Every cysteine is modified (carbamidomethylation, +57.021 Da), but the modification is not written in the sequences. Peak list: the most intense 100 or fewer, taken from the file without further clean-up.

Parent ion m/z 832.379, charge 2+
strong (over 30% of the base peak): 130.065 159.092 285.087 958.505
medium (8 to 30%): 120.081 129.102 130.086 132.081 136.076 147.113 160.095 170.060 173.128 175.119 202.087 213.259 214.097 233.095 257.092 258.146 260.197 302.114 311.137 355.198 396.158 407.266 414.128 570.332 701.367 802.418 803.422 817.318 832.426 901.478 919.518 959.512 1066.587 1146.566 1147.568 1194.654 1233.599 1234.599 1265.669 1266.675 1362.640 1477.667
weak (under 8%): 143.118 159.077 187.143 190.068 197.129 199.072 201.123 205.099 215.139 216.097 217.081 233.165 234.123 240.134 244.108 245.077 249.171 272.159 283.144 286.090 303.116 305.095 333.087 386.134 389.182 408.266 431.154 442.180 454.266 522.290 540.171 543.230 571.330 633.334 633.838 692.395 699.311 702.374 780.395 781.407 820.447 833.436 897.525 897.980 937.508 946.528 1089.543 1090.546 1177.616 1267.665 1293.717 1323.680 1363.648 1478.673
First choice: WDESGMGVTMYFIK
Reliability: 99%
Modified residues: none
Chemical formula: C76H110N16O22S2
Intensity explained: 60%
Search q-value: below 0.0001
Fragment ions: immonium F = 120.081, y(1)-H2O = 129.102, y(1)-NH3 = 130.086, immonium Y = 136.076, y(1) = 147.113, immonium W = 159.092, immonium W 13C = 160.095, int(VT-CO) = 173.128, int(ES-H2O) = 199.072, int(VT) = 201.123, int(TM-CO) = 205.099, int(ES) = 217.081, int(TM) = 233.095, int(GVT-H2O) = 240.134, int(DE) = 245.077, int(GVT) = 258.146, y(2) = 260.197, int(YF-CO) = 283.144, b(2) = 302.114, b(2) 13C = 303.116, int(YF) = 311.137, int(MGVT) = 389.182, int(TMY) = 396.158, y(3) = 407.266, y(3) 13C = 408.266, b(3) = 431.154, int(MYF) = 442.180, int(TMYF) = 543.230, y(4) = 570.332, y(4) 13C = 571.330, y(5) = 701.367, y(5) 13C = 702.374, y(6) = 802.418, y(6) 13C = 803.422, y(7) = 901.478, y(8) = 958.505, y(8) 13C = 959.512, y(9) = 1089.543, y(9) 13C = 1090.546, y(10) = 1146.566, y(10) 13C = 1147.568, y(11) = 1233.599, y(11) 13C = 1234.599, y(12) = 1362.640, y(12) 13C = 1363.648, y(13) = 1477.667, y(13) 13C = 1478.673

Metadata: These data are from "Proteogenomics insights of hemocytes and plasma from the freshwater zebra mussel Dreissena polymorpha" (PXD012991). The sample was obtained from Dreissena polymorpha. Enzymatic digestion was performed using trypsin. Spectrometer: Q Exactive.